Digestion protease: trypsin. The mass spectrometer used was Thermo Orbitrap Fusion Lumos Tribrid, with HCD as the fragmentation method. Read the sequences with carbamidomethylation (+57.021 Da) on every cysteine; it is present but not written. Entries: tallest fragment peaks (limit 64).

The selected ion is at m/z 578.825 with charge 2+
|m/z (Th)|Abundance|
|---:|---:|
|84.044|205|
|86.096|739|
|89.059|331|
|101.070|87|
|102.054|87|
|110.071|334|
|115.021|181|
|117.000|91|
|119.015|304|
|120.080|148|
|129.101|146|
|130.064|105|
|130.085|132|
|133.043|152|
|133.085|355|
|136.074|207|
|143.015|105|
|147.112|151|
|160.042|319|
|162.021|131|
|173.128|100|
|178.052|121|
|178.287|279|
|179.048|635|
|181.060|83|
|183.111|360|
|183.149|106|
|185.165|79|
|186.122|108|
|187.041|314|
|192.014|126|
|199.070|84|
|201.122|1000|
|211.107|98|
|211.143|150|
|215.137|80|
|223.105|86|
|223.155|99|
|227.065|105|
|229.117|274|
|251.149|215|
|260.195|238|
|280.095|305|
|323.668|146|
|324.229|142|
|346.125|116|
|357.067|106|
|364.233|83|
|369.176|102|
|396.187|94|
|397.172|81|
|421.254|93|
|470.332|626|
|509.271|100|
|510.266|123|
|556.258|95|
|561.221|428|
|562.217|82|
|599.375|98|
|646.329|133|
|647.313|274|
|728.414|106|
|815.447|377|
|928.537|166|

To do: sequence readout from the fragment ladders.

Precursor record: m/z 578.825 | charge 2+ | neutral mass 1155.635 Da.

The y series is read from the C-terminus and starts from water plus a proton (19.018):
y1 147.112: +128.094 = K
y2 260.195: +113.083 = L/I
y4 470.332: +210.137 = tentatively L/I + P, order unknown
y5 599.375: +129.043 = E
y6 728.414: +129.039 = E
y7 815.447: +87.033 = S
y8 928.537: +113.090 = L/I
Step from the last y ion to MH+: 228.11 = tentatively D + L/I, or E + V, or M + P, or N + N, order unknown

Sequence with mass gaps: [gap 228.11]LSEE[gap 210.137]LK. L = Leu or Ile.

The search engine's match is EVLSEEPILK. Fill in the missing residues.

- EV: calculated 228.111, observed 228.11
- PI: calculated 210.137, observed 210.137
Total: 1155.639 Da calculated, 1155.635 Da from the precursor.

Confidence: high
Explained peaks:
ion	m/z
y1	147.112
y2	260.195
y4	470.332
y5	599.375
y6	728.414
y7	815.447
y8	928.537
b2	229.117
y1-H2O	129.101
y1-NH3	130.085
b2-H2O	211.107
a1	102.054
a2	201.122
internal PIL	324.229
internal SEE	346.125
Imm-E-H2O	84.044
Imm-L/I	86.096